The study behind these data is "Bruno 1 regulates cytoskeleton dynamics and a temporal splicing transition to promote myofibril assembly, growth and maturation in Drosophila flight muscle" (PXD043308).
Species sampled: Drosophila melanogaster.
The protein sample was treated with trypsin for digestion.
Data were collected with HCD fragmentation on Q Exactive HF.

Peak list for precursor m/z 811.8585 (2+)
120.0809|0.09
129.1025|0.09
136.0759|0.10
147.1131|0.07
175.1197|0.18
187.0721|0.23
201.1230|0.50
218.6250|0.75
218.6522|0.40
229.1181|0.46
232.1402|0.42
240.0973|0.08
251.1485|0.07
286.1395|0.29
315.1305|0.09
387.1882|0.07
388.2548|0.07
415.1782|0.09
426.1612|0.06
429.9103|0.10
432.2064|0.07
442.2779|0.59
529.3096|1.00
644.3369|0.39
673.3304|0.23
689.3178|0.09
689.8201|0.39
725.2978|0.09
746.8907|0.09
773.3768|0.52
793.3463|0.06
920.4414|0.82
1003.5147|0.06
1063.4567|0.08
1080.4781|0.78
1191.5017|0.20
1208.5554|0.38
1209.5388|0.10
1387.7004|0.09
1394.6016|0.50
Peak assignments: F immonium at 120.0809 | y1 at 175.1197 | int(EG) at 187.0721 | a2 at 201.1230 | b2 at 229.1181 | y2 at 232.1402 | b3 at 286.1395 | int(GEQ) at 315.1305 | y7²⁺ at 387.1882 | b4 at 415.1782 | y4 at 442.2779 | y5 at 529.3096 | y6 at 644.3369 | y7 at 773.3768 | y8 at 920.4414 | y9-NH3 at 1063.4567 | y9 at 1080.4781 | y10-NH3 at 1191.5017 | y12 at 1394.6016
Top candidate: VEGEQC[Carbamidomethyl]FEDSPIGR (confidence 99%)
Monoisotopic mass: 1621.7042 Da
Share of listed intensity explained: 68%
Cleavages seen: 11 of 13
Protein's organism: Drosophila melanogaster